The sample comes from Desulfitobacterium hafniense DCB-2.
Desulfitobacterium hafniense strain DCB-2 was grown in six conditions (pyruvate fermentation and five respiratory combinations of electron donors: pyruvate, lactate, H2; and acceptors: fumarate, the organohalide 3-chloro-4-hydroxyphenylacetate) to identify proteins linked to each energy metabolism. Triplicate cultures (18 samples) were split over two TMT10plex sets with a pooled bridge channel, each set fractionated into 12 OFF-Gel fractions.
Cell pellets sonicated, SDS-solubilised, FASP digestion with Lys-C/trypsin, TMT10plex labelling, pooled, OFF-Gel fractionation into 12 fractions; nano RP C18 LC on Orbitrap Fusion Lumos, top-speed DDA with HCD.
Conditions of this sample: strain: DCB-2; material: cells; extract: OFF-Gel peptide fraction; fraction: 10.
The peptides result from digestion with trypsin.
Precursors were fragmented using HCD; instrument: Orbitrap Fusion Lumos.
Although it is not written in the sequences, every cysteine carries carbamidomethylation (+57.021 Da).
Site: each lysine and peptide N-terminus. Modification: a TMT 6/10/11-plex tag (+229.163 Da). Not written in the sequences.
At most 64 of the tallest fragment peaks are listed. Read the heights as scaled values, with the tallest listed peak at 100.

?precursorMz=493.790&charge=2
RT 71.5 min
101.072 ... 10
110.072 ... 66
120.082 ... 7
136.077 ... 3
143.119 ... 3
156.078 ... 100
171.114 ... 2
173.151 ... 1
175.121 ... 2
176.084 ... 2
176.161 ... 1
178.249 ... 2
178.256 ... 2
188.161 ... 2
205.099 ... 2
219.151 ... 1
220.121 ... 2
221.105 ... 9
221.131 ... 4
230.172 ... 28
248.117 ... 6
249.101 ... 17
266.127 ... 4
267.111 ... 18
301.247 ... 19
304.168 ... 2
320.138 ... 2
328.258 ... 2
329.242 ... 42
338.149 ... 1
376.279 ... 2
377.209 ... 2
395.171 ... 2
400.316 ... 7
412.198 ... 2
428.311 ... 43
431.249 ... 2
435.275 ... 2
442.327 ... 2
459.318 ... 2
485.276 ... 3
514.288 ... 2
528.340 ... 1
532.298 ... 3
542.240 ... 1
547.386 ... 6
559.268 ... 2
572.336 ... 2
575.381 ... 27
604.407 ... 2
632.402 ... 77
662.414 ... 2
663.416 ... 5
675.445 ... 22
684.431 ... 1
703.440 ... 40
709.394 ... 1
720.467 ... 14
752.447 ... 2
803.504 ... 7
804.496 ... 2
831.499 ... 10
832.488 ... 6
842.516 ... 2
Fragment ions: none made
Call: no confident match
Measured neutral mass: 985.565 Da